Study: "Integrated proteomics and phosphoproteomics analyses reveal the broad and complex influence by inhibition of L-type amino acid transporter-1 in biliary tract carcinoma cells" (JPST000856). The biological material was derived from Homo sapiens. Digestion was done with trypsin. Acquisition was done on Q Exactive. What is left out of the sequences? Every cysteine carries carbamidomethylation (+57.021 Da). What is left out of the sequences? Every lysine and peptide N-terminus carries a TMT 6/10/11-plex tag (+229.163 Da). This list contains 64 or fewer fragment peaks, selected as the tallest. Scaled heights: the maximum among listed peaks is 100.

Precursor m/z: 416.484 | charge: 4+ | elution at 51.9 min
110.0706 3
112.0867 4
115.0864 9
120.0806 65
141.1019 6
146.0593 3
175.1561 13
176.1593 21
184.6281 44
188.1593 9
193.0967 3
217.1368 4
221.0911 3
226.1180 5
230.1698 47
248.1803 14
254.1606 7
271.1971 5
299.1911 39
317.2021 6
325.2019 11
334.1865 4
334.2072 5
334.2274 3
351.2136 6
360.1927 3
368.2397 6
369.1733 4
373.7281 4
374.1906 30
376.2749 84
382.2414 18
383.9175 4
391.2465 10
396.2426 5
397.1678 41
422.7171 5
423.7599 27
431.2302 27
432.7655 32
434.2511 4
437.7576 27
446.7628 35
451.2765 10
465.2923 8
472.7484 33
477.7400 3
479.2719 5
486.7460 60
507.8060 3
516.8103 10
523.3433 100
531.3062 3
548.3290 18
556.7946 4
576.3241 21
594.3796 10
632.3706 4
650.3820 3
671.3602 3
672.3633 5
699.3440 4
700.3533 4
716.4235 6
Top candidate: S(+79.97)PPRPQPAFK
Chance of being right: 0.99
Bonds covered: 7 of 9
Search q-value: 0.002
Protein's organism: Homo sapiens
Peaks accounted for: 112.0867 imm R-NH3 | 120.0806 imm F | 226.1180 int. PQ | 230.1698 whole tag | 254.1606 int. PR | 325.2019 b4-H3PO4++ | 351.2136 int. PPR | 369.1733 a1 | 373.7281 b5-H3PO4++ | 374.1906 b4++ | 376.2749 y1 | 396.2426 b2-H3PO4 | 397.1678 b1 | 422.7171 b5++ | 437.7576 b6-H3PO4++ | 477.7400 b6-H2O++ | 479.2719 int. PRPQ | 486.7460 b6++ | 523.3433 y2 | 576.3241 int. PPRPQ | 594.3796 y3